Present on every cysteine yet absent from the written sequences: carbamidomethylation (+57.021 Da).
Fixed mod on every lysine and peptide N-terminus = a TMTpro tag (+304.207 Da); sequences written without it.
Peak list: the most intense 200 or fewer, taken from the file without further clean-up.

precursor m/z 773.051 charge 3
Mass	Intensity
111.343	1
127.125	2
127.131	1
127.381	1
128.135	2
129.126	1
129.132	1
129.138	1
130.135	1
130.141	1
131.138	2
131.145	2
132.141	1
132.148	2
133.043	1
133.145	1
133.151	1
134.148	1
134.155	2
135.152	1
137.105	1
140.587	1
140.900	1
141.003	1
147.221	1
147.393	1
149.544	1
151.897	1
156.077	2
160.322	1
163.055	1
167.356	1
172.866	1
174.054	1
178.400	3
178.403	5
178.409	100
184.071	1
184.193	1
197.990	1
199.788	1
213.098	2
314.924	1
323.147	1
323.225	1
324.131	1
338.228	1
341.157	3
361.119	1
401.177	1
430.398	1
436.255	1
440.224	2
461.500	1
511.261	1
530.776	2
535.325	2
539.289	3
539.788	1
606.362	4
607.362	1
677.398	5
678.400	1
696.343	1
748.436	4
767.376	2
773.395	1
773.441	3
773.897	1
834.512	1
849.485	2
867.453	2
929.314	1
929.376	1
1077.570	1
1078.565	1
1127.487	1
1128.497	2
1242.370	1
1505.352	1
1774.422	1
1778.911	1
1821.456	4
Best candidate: MVAAATNNLCEAANAAVQGH
ID confidence: almost certain
Could also be: -
Modified residues: only the fixed ones
Matched intensity: 31%
Backbone bonds with an ion: 15 of 19
Taxon: Homo sapiens
Termini: one end was not made by the enzyme
Fragment assignments: 127.125 -> reporter ion | 127.131 -> reporter ion | 128.135 -> reporter ion | 129.126 -> reporter ion | 129.132 -> reporter ion | 129.138 -> reporter ion | 130.135 -> reporter ion | 130.141 -> reporter ion | 131.138 -> reporter ion | 131.145 -> reporter ion | 132.141 -> reporter ion | 132.148 -> reporter ion | 133.043 -> C(cam) immonium | 133.145 -> reporter ion | 133.151 -> reporter ion | 134.148 -> reporter ion | 134.155 -> reporter ion | 135.152 -> reporter ion | 156.077 -> y1 | 213.098 -> y2 | 323.147 -> y3-H2O | 324.131 -> y3-NH3 | 341.157 -> y3 | 361.119 -> internal-CEA | 401.177 -> internal-ATNN | 436.255 -> b1 | 440.224 -> y4 | 511.261 -> y5 | 535.325 -> b2 | 606.362 -> b3 | 607.362 -> b3 isotope | 677.398 -> b4 | 678.400 -> b4 isotope | 696.343 -> y7 | 748.436 -> b5 | 767.376 -> y8 | 849.485 -> b6 | 1077.570 -> b8 | 1078.565 -> b8 isotope | 1127.487 -> y11 | 1128.497 -> y11 isotope

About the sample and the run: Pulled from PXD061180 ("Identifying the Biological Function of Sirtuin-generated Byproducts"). The sample was sourced from Homo sapiens. Experimental condition: strain: HCT116; material: cell lysate; extract: soluble fraction after 48-58 °C heat gradient; multiplexed treatments: water control, O-acetyl-ADP-ribose, ADP-ribose, nicotinamide, NAD, AMP (1 mM each). The sample was digested using trypsin. The measurements used Orbitrap Fusion Lumos as the mass spectrometer and HCD for fragmentation.